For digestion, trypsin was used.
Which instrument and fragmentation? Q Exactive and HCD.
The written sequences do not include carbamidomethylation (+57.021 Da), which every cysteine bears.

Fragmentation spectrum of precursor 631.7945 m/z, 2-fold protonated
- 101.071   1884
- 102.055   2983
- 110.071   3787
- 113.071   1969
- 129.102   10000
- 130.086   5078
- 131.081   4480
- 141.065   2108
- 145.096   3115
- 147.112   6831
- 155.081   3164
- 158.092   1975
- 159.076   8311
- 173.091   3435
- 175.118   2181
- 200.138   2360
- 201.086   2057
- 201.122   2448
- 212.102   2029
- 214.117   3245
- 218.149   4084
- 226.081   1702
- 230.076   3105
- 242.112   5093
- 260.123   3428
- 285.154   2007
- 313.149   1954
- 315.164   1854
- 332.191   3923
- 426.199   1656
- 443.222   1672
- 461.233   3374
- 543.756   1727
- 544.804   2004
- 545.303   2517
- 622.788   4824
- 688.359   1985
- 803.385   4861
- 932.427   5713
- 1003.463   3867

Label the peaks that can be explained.
129.102 (y1-H2O+); 159.076 (b2+); 147.112 (y1+); 932.427 (y8+); 242.112 (b3-H2O+); 130.086 (y1-NH3+); 803.385 (y7+); 622.788 (prec-H2O++); 131.081 (a2+); 218.149 (y2+); 332.191 (y3+); 1003.463 (y9+); 173.091 (int. TA); 260.123 (b3+); 461.233 (y4+); 155.081 (int. TA-H2O); 145.096 (int. TA-CO); 230.076 (int. DN); 102.055 (imm E); 201.122 (y2-NH3+); 200.138 (y2-H2O+); 141.065 (b2-H2O+); 201.086 (int. AE); 688.359 (y6+); 313.149 (b4-H2O+); 315.164 (y3-NH3+); 543.756 (y10-H2O++); 443.222 (y4-H2O+)

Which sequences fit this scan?
TGTAEDNLENAK - high